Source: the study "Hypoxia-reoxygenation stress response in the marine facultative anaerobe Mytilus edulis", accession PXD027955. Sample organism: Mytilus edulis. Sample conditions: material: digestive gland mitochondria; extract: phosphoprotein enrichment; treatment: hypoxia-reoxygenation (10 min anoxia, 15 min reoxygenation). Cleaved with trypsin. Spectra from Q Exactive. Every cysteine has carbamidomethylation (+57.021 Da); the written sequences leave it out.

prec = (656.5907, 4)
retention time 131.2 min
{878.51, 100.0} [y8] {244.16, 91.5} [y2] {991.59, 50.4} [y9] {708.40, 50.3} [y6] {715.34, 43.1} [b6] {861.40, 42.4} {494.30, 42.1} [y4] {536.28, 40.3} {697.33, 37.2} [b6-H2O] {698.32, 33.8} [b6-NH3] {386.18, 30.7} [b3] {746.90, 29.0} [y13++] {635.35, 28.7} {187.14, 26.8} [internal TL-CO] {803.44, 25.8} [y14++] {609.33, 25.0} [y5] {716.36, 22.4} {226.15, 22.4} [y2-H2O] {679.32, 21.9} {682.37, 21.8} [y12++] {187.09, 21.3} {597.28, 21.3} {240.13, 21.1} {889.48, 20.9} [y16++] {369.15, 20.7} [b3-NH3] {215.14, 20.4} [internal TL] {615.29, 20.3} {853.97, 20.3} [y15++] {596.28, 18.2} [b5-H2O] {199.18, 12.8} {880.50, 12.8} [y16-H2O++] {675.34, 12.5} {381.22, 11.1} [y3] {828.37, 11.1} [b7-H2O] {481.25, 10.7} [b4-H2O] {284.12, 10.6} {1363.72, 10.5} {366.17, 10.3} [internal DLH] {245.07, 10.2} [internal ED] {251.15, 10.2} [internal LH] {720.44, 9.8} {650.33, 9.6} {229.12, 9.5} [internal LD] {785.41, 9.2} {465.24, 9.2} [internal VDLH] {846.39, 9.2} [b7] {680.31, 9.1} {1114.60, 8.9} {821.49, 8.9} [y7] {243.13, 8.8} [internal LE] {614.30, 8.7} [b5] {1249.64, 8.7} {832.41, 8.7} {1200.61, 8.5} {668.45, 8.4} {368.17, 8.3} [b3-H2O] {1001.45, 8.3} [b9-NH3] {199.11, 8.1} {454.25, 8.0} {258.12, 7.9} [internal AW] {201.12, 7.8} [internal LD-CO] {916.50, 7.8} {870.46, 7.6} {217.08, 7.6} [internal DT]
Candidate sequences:
- QAWLDTMATLEDEKLGIVDLHPK (prob. 99%)
Formula: C117H187N29O37S; Organism: Mytilus edulis; Neutral mass: 2622.334 Da; Residues whose order the peaks leave open: Q1-W3, L4-D5, D12-K14, P22-K23